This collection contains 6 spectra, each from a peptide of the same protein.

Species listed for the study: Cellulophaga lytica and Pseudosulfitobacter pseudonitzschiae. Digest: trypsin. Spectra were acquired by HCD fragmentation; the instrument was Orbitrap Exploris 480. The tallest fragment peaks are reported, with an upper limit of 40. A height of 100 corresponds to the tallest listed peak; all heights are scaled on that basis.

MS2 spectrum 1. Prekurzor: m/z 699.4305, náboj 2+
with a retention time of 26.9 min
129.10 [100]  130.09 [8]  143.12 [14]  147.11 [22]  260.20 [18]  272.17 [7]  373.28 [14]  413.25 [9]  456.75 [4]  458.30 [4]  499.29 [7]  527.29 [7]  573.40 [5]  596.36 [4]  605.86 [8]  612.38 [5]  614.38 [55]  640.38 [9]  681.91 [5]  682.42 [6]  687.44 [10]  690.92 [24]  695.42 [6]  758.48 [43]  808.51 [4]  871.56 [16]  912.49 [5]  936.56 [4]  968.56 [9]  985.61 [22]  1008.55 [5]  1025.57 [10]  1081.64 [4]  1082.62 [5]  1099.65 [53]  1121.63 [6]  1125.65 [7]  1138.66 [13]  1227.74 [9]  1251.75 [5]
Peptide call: GIKNNIANSILIK
Estimated confidence: confident, 99%
Other contenders: nothing close
Fragment assignments: 147.11 y1; 260.20 y2; 373.28 y3; 573.40 y5; 687.44 y6; 758.48 y7; 871.56 y8; 985.61 y9; 1099.65 y10; 1227.74 y11; 614.38 y11 2+; 413.25 b4; 527.29 b5; 640.38 b6; 912.49 b9; 456.75 b9 2+; 1025.57 b10; 1138.66 b11; 1251.75 b12; 129.10 y1-H2O; 130.09 y1-NH3; 1081.64 y10-H2O; 1082.62 y10-NH3; 605.86 y11-NH3 2+; 1008.55 b10-NH3; 1121.63 b11-NH3; 143.12 a2; 612.38 a6; 690.92 parent-NH3 2+

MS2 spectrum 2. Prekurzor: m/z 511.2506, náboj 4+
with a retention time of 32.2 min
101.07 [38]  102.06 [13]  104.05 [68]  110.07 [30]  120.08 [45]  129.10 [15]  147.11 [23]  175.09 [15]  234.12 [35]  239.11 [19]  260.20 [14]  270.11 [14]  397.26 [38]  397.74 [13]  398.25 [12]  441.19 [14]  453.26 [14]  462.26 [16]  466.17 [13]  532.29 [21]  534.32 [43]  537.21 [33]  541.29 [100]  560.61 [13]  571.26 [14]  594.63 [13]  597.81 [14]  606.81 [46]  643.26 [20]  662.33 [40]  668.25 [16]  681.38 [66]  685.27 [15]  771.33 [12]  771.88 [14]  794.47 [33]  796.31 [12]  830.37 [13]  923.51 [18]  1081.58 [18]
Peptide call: NFTHAMQMGTEIFHHLK
Estimated confidence: confident, 99%
Other contenders: nothing close
Fragment assignments: 147.11 y1; 260.20 y2; 397.26 y3; 534.32 y4; 681.38 y5; 794.47 y6; 397.74 y6 2+; 923.51 y7; 462.26 y7 2+; 1081.58 y9; 541.29 y9 2+; 606.81 y10 2+; 771.88 y13 2+; 560.61 y14 3+; 571.26 b5; 830.37 b7; 129.10 y1-H2O; 453.26 y7-H2O 2+; 532.29 y9-H2O 2+; 597.81 y10-H2O 2+; 662.33 y11-NH3 2+; 685.27 b6-NH3; 234.12 a2; 239.11 int(TH); 441.19 int(THAM); 101.07 immonium Q; 102.06 immonium E; 104.05 immonium M; 110.07 immonium H; 120.08 immonium F

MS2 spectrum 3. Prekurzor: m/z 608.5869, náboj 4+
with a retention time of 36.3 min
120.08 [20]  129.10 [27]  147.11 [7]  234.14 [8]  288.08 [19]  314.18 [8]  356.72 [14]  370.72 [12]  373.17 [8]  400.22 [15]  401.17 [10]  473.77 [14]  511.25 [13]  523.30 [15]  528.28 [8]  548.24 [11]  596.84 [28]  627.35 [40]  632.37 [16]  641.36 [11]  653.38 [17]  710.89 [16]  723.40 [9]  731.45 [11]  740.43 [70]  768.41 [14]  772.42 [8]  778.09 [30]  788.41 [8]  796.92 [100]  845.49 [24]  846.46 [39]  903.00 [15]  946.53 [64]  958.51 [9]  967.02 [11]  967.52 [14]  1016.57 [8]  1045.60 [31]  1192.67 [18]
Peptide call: VGDKVQLVGDDLFVTNVERLSK
Estimated confidence: confident, 99%
Other contenders: nothing close
Fragment assignments: 147.11 y1; 234.14 y2; 632.37 y5; 731.45 y6; 845.49 y7; 946.53 y8; 473.77 y8 2+; 1045.60 y9; 523.30 y9 2+; 1192.67 y10; 596.84 y10 2+; 653.38 y11 2+; 710.89 y12 2+; 768.41 y13 2+; 796.92 y14 2+; 846.46 y15 2+; 903.00 y16 2+; 967.02 y17 2+; 1016.57 y18 2+; 778.09 y21 3+; 400.22 b4; 627.35 b6; 314.18 b6 2+; 740.43 b7; 370.72 b7 2+; 788.41 y14-NH3 2+; 958.51 y17-NH3 2+; 723.40 b7-NH3; 129.10 a2; 288.08 int(GDD); 401.17 int(GDDL); 120.08 immonium F; 967.52 y17 2+ isotope

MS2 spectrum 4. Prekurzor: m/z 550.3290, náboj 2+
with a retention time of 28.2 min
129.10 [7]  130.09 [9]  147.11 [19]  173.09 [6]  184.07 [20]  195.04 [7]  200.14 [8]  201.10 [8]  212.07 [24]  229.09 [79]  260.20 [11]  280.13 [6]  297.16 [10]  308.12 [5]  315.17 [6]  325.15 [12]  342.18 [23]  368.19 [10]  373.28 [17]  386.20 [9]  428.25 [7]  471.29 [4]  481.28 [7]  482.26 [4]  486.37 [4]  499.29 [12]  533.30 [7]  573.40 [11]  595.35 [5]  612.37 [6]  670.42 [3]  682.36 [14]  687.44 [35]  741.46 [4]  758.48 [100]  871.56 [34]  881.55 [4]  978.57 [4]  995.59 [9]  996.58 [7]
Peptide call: NNIANSILIK
Estimated confidence: confident, 99%
Other contenders: nothing close
Fragment assignments: 147.11 y1; 260.20 y2; 373.28 y3; 486.37 y4; 573.40 y5; 687.44 y6; 758.48 y7; 871.56 y8; 229.09 b2; 342.18 b3; 129.10 y1-H2O; 130.09 y1-NH3; 670.42 y6-NH3; 741.46 y7-NH3; 212.07 b2-NH3; 325.15 b3-NH3; 201.10 a2; 297.16 int(NSI-H2O); 315.17 int(NSI); 386.20 int(IANS); 428.25 int(NSIL)

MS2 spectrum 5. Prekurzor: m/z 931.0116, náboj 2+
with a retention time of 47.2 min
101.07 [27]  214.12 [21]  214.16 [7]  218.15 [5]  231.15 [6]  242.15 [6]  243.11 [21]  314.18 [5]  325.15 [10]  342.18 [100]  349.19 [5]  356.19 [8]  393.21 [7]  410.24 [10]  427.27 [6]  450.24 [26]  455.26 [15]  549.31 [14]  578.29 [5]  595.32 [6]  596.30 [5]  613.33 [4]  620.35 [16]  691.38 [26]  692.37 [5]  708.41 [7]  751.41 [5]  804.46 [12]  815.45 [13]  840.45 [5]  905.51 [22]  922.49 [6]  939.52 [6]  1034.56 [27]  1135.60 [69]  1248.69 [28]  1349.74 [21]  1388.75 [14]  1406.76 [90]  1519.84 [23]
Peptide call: VNQIGTLTETIAAVTMAK
Estimated confidence: confident, 99%
Other contenders: nothing close
Fragment assignments: 218.15 y2; 349.19 y3; 450.24 y4; 549.31 y5; 620.35 y6; 691.38 y7; 804.46 y8; 905.51 y9; 1034.56 y10; 1135.60 y11; 1248.69 y12; 1349.74 y13; 1406.76 y14; 1519.84 y15; 214.12 b2; 342.18 b3; 455.26 b4; 613.33 b6; 1388.75 y14-H2O; 815.45 y16-H2O 2+; 325.15 b3-NH3; 595.32 b6-H2O; 596.30 b6-NH3; 708.41 b7-H2O; 314.18 a3; 427.27 a4; 922.49 parent-NH3 2+; 214.16 int(QI-CO); 242.15 int(QI); 243.11 int(NQ); 356.19 int(NQI); 101.07 immonium Q

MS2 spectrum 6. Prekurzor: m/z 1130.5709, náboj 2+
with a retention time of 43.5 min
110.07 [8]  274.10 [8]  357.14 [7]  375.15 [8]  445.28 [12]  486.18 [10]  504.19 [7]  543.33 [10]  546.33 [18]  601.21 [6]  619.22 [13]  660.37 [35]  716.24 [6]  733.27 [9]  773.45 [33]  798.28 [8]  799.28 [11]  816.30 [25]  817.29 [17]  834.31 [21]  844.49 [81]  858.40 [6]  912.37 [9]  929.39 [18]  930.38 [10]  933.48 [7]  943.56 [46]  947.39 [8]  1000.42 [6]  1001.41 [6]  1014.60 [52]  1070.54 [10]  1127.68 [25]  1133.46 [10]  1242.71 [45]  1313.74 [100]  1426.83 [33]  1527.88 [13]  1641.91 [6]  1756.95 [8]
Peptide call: SGETEDNTIADLAVALNTGQIK
Estimated confidence: confident, 99%
Other contenders: nothing close
Fragment assignments: 445.28 y4; 546.33 y5; 660.37 y6; 773.45 y7; 844.49 y8; 943.56 y9; 1014.60 y10; 1127.68 y11; 1242.71 y12; 1313.74 y13; 1426.83 y14; 1527.88 y15; 1641.91 y16; 1756.95 y17; 274.10 b3; 375.15 b4; 504.19 b5; 619.22 b6; 733.27 b7; 834.31 b8; 947.39 b9; 1133.46 b11; 357.14 b4-H2O; 486.18 b5-H2O; 601.21 b6-H2O; 716.24 b7-NH3; 816.30 b8-H2O; 817.29 b8-NH3; 929.39 b9-H2O; 930.38 b9-NH3; 1000.42 b10-H2O; 1001.41 b10-NH3

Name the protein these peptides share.
Enolase (eno, F0RF21, Cellulophaga lytica).

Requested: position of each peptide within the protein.
NFTHAMQMGTEIFHHLK (173-189), VGDKVQLVGDDLFVTNVERLSK (307-328), GIKNNIANSILIK (329-341), NNIANSILIK (332-341), VNQIGTLTETIAAVTMAK (342-359), SGETEDNTIADLAVALNTGQIK (371-392).

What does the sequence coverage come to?
92 of its 430 residues (21%).